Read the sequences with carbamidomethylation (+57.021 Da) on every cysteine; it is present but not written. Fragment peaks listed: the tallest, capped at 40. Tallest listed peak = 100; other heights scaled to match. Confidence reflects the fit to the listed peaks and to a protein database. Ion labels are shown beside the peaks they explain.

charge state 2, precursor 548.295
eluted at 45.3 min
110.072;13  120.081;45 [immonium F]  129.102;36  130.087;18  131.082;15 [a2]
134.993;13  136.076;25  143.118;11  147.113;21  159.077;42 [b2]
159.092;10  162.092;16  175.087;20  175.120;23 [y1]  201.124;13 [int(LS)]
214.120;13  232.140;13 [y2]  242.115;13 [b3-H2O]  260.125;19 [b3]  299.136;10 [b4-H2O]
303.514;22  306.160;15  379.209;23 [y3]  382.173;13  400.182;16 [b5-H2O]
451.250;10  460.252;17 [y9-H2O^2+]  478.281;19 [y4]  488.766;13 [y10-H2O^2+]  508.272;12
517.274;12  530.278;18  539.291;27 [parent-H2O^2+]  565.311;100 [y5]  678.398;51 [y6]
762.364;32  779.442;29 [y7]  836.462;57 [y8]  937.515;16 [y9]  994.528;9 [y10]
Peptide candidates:
* TGTGTLSVFGR, tentative, 50%
* TGTGTISVFGR, tentative, 50%
Mass alone cannot separate the I and L versions.

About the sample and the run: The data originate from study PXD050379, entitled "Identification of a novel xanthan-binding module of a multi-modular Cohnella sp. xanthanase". The sample comes from Cohnella sp. Sample conditions: strain: 56 VKM B-36720; genome: JAZDQE000000000; material: culture supernatant (secretome); extract: in-gel tryptic digest. Proteolysis: trypsin. The mass spectrometer used was Q Exactive HF, with HCD as the fragmentation method.